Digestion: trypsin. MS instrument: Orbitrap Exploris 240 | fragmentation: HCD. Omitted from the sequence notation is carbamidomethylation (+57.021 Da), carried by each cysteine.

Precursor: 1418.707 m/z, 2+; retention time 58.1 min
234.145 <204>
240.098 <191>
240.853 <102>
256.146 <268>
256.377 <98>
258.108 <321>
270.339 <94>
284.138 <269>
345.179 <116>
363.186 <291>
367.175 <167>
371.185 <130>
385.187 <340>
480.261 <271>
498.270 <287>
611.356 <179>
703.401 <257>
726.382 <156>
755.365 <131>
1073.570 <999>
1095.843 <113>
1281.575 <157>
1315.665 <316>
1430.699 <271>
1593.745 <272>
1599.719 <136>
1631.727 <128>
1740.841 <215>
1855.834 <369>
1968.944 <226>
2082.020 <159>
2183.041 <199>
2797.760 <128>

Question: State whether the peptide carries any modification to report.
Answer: The answer is no.

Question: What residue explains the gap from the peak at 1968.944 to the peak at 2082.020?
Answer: Measured gap 113.076 versus residue mass 113.084: a match to leucine or isoleucine (L/I).

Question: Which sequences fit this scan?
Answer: EQIPWTLIDFYDNQPCINLIESK [0.90]

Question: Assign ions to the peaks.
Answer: 234.15 [y_2+], 240.10 [b_2-H2O+], 256.15 [int PW-CO], 258.11 [b_2+], 284.14 [int PW], 345.18 [y_3-H2O+], 363.19 [y_3+], 367.18 [int PWT-H2O], 385.19 [int PWT], 498.27 [int IPWT], 611.36 [int PWTLI], 703.40 [y_6+], 726.38 [int PWTLID], 755.37 [b_6+], 1073.57 [y_9+], 1315.67 [y_11+], 1430.70 [y_12+], 1593.75 [y_13+], 1740.84 [y_14+], 1855.83 [y_15+], 1968.94 [y_16+], 2082.02 [y_17+], 2183.04 [y_18+]

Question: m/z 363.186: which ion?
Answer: The ion y_3+ gives the peak at m/z 363.186; it corresponds to the last 3 residues (ESK), charge 1+.

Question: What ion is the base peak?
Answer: The ion at m/z 1073.570 is y_9+, corresponding to the last 9 residues (PCINLIESK), charge 1+.

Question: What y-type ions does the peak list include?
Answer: y2, y3, y6, y9, y11, y12, y13, y14, y15, y16, y17 and y18.

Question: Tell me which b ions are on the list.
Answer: b2 and b6.